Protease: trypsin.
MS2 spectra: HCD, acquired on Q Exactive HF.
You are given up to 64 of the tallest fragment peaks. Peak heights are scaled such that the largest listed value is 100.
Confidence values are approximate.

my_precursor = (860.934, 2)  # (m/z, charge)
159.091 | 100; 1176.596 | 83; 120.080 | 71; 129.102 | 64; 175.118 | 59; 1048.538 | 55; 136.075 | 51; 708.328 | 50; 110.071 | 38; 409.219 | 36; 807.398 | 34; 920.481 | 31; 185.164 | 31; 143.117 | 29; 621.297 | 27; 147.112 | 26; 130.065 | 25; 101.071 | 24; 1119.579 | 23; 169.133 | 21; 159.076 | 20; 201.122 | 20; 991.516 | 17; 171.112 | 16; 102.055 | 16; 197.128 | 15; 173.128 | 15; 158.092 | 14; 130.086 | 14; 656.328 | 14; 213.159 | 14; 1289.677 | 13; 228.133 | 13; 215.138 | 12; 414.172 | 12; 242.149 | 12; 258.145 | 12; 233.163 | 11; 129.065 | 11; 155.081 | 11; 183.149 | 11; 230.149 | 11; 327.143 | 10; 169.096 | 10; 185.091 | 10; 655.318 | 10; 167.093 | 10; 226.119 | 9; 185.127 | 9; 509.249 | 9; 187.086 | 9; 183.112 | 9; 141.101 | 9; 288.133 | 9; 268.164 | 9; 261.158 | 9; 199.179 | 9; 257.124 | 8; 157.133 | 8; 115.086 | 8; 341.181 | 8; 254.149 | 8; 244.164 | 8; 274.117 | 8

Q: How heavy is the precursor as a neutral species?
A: 1719.853 Da, calculated as (m/z − 1.00728) × 2.

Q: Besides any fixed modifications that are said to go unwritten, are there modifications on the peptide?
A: No modifications to list.

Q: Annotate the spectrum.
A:
175.118	y1 +R
409.219	y3 +AY
621.297	y5 +PD
708.328	y6 +S
807.398	y7 +V
920.481	y8 +L
991.516	y9 +A
1048.538	y10 +G
1119.579	y11 +A
1176.596	y12 +G
1289.677	y13 +L
159.076	b2 +GT
158.092	y1-NH3
327.143	b3-H2O
414.172	b4-H2O
655.318	b7-H2O
101.071	int. GA-CO
129.065	int. GA
143.117	int. LG-CO
157.133	int. AL-CO
171.112	int. LG
173.128	int. SL-CO
183.112	int. SL-H2O
185.091	int. SP
185.127	int. AL
185.164	int. LV-CO
201.122	int. SL
213.159	int. LV
242.149	int. LGA
257.124	int. GAGA
258.145	int. SLG
274.117	int. WS
288.133	int. TW
136.075	immonium Y
159.091	immonium W

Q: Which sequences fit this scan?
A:
* GTWSLGAGALVSPDAYR, 0.99

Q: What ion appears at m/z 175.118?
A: The peak at m/z 175.118 comes from y1, that is, the last residue (R), charge 1+.

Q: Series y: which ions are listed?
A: y1, y3, y5, y6, y7, y8, y9, y10, y11, y12 and y13.

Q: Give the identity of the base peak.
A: The ion at m/z 159.091 is immonium W, corresponding to the immonium ion of tryptophan.

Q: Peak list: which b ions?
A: b2.